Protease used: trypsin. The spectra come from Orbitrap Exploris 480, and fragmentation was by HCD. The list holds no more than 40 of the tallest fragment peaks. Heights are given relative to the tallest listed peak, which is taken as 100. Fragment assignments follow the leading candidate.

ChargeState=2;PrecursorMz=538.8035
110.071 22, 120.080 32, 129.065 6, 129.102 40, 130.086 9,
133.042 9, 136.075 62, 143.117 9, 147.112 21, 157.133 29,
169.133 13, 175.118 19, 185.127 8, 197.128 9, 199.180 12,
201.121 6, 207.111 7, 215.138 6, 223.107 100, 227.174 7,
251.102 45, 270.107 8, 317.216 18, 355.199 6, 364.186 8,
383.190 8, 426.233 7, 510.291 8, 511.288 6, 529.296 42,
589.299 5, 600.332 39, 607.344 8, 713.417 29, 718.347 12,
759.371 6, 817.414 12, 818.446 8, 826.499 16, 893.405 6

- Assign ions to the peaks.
  147.112 = y1 +K, 317.216 = y3 +GL, 529.296 = y5 +PD, 600.332 = y6 +A, 713.417 = y7 +I, 826.499 = y8 +I, 251.102 = b2 +SY, 364.186 = b3 +I, 129.102 = y1-H2O, 130.086 = y1-NH3, 511.288 = y5-H2O, 223.107 = a2, 157.133 = internal-IA-CO, 185.127 = internal-IA, 199.180 = internal-II-CO, 227.174 = internal-II, 270.107 = internal-PDG, 383.190 = internal-PDGL, 136.075 = immonium Y

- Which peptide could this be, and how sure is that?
  SYIIAPDGLK 99%

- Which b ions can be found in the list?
  b2 and b3.

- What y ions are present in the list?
  y1, y3, y5, y6, y7 and y8.

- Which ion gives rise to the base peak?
  You are looking at a2 at m/z 223.107, which corresponds to the first 2 residues (SY), charge 1+, minus CO.

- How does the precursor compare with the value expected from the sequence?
  We calculate m/z 538.8030, so the error is +1.0 ppm.